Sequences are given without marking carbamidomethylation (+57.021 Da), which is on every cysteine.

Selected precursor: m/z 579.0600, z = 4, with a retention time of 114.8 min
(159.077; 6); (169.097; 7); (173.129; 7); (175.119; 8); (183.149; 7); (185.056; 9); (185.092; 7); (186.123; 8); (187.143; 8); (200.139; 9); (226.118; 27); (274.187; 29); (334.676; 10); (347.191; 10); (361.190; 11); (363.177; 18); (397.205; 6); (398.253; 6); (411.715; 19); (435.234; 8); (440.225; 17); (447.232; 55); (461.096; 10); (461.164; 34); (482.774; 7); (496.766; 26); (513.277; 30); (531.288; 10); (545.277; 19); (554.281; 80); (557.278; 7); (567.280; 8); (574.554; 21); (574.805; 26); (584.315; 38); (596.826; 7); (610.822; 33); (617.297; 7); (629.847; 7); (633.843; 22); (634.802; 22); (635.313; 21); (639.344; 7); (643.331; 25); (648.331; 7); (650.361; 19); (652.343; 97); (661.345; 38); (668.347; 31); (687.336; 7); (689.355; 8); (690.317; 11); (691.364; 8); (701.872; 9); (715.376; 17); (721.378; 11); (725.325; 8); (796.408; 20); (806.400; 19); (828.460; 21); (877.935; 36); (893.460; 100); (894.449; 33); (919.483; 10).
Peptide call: RLQN(deam)AHTGLDLTVPQHQEVR (likely) or RLQ(deam)NAHTGLDLTVPQHQEVR (unlikely)
Localization is not certain.
Protein match: HCLS1-binding protein 3 (HS1BP3, Q53T59); Residues: 12-31; Organism: Homo sapiens
Marked peaks (best match):
(159.077; 6) = int. TG; (169.097; 7) = unassigned; (173.129; 7) = unassigned; (175.119; 8) = y1; (183.149; 7) = unassigned; (185.056; 9) = unassigned; (185.092; 7) = unassigned; (186.123; 8) = unassigned; (187.143; 8) = unassigned; (200.139; 9) = unassigned; (226.118; 27) = int. PQ; (274.187; 29) = y2; (334.676; 10) = y5²⁺; (347.191; 10) = unassigned; (361.190; 11) = b6²⁺; (363.177; 18) = int. PQH; (397.205; 6) = unassigned; (398.253; 6) = b3; (411.715; 19) = b7²⁺; (435.234; 8) = unassigned; (440.225; 17) = b8²⁺; (447.232; 55) = y7²⁺; (461.096; 10) = unassigned; (461.164; 34) = unassigned; (482.774; 7) = unassigned; (496.766; 26) = b9²⁺; (513.277; 30) = b4; (531.288; 10) = y4; (545.277; 19) = b10-H2O²⁺; (554.281; 80) = b10²⁺; (557.278; 7) = unassigned; (567.280; 8) = unassigned; (574.554; 21) = parent-H2O⁴⁺; (574.805; 26) = parent-NH3⁴⁺; (584.315; 38) = b5; (596.826; 7) = unassigned; (610.822; 33) = b11²⁺; (617.297; 7) = unassigned; (629.847; 7) = unassigned; (633.843; 22) = unassigned; (634.802; 22) = unassigned; (635.313; 21) = unassigned; (639.344; 7) = unassigned; (643.331; 25) = unassigned; (648.331; 7) = unassigned; (650.361; 19) = unassigned; (652.343; 97) = b12-H2O²⁺; (661.345; 38) = b12²⁺; (668.347; 31) = y5; (687.336; 7) = unassigned; (689.355; 8) = unassigned; (690.317; 11) = unassigned; (691.364; 8) = unassigned; (701.872; 9) = b13-H2O²⁺; (715.376; 17) = unassigned; (721.378; 11) = b6; (725.325; 8) = unassigned; (796.408; 20) = y6; (806.400; 19) = unassigned; (828.460; 21) = unassigned; (877.935; 36) = unassigned; (893.460; 100) = y7; (894.449; 33) = unassigned; (919.483; 10) = unassigned.

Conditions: The sample under study is from Homo sapiens. Conditions of this sample: strain: U2OS; material: whole cell lysate; method: SILAC (light vs heavy arginine), Q Exactive Top10 DDA. Proteolytic enzyme: trypsin. Precursor fragmentation: HCD.